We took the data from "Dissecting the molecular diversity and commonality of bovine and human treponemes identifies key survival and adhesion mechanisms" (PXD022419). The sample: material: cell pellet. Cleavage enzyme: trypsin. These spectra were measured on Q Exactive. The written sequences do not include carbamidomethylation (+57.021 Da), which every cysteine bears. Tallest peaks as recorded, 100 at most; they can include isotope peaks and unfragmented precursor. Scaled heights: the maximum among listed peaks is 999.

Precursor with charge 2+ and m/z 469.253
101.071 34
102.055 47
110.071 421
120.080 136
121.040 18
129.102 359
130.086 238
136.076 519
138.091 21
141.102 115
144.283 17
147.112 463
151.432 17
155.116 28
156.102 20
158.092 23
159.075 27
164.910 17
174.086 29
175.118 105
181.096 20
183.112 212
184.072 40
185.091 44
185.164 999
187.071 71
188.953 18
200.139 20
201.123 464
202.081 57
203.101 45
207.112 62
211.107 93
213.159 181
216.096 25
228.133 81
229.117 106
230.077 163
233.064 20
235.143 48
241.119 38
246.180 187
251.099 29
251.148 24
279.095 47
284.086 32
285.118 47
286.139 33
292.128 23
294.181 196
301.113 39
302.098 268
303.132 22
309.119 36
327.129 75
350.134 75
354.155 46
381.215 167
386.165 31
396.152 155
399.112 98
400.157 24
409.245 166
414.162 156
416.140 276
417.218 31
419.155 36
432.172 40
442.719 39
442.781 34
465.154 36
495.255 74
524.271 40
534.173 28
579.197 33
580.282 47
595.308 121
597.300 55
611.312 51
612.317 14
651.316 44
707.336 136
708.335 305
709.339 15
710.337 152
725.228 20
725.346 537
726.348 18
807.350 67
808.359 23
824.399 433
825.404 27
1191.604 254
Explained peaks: 185.164 [a2], 725.346 [y6], 147.112 [y1], 129.102 [y1-H2O], 130.086 [y1-NH3], 294.181 [y2], 213.159 [b2], 381.215 [y3], 707.336 [y6-H2O], 120.080 [imm. F], 495.255 [y4], 285.118 [int(TNS-H2O)], 102.055 [imm. E], 432.172 [int(ETNS)], 303.132 [int(TNS)], 726.348 [y6 M+1]
Candidate sequences:
1. IVETNSFK [firm]
Mods: none
Theoretical neutral mass: 936.4916 Da
Explained intensity: 35%
Bond coverage: 5 of 7
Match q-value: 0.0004
Protein match: FecR protein domain-containing protein (HMPREF9195_01861, A0AA87TEE5)
Protein positions: 455-462
Probably mixed in: INDADYVK (2+), giving 228.133 [b2], 246.180 [y2], 409.245 [y3], 524.271 [y4], 595.308 [y5], 710.337 [y6]